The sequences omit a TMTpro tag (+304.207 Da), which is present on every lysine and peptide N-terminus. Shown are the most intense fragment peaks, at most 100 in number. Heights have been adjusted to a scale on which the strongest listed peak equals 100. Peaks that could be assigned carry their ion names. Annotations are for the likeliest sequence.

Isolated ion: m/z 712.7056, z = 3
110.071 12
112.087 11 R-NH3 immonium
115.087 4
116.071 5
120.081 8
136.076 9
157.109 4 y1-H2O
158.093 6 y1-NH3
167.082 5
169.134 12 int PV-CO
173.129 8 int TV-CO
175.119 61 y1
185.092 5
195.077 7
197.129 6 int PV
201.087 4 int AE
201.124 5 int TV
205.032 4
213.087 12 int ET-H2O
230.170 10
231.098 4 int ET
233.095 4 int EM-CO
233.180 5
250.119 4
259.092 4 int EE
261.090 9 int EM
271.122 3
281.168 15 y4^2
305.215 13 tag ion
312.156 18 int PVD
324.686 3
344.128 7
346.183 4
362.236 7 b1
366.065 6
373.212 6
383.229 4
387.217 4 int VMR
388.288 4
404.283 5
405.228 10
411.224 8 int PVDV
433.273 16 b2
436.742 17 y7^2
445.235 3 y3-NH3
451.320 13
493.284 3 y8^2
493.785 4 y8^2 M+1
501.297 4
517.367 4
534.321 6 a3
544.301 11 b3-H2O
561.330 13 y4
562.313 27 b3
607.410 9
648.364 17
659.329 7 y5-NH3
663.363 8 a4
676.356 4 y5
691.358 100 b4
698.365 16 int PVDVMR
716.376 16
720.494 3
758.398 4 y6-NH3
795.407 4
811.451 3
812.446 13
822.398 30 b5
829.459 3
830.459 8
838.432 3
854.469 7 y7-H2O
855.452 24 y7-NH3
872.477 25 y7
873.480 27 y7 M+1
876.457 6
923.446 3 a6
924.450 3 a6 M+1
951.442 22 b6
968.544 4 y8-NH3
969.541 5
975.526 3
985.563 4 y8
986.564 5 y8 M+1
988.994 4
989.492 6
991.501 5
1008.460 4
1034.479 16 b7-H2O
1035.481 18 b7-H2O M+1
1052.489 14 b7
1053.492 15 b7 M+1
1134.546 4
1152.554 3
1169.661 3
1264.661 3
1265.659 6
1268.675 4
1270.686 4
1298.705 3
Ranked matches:
1) GAEEMETVIPVDVMRR, firm
Calculated monoisotopic mass: 2135.1040 Da
Share of listed intensity explained: 69%
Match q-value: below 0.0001
From protein: Parkinson disease protein 7 (PARK7, Q99497)
Organism: Homo sapiens
Order taken from the database: P10-V11, V13-R15

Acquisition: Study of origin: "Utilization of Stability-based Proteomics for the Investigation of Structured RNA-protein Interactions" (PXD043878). The sample material stems from Homo sapiens. LNCaP nuclear lysates treated with RNA ligands; SPROX, TPP or triple helix pulldown; iFASP digestion, TMT 16-plex labelling, offline C18 cleanup; LC-MS/MS on Orbitrap Exploris 480. Sample conditions: strain: LNCaP; material: nuclear lysate. Proteolysis was carried out with trypsin. Spectra were acquired by HCD fragmentation; the instrument was Orbitrap Exploris 480.